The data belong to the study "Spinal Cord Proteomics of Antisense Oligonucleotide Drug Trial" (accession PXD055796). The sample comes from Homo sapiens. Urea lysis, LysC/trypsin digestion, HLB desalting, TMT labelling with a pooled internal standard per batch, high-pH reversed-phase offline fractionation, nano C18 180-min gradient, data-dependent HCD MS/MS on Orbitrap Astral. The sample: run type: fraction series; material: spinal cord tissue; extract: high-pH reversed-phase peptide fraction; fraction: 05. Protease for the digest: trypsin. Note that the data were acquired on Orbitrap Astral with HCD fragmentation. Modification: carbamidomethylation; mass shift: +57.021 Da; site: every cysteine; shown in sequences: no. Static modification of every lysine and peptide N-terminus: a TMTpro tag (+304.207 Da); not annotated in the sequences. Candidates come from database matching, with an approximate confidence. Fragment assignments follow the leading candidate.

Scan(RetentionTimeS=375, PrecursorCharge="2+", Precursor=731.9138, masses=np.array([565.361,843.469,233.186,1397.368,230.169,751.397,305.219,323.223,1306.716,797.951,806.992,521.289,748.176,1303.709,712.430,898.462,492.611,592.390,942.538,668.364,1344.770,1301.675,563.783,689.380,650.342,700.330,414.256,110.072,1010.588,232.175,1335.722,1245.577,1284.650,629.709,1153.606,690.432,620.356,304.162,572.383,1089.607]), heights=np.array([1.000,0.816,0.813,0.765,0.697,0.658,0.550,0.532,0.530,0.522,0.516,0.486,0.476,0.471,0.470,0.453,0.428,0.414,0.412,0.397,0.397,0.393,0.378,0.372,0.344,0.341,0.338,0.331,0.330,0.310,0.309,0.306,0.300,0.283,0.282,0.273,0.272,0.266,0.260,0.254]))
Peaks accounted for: 565.361 is y3; 712.430 is y4; 843.469 is y5; 942.538 is y6; 521.289 is b2; 620.356 is b3; 751.397 is b4; 898.462 is b5
Assignment: TDVMFGGK
Confidence: 95%
Calculated mass: 1461.8147 Da
Error: -1.1 ppm
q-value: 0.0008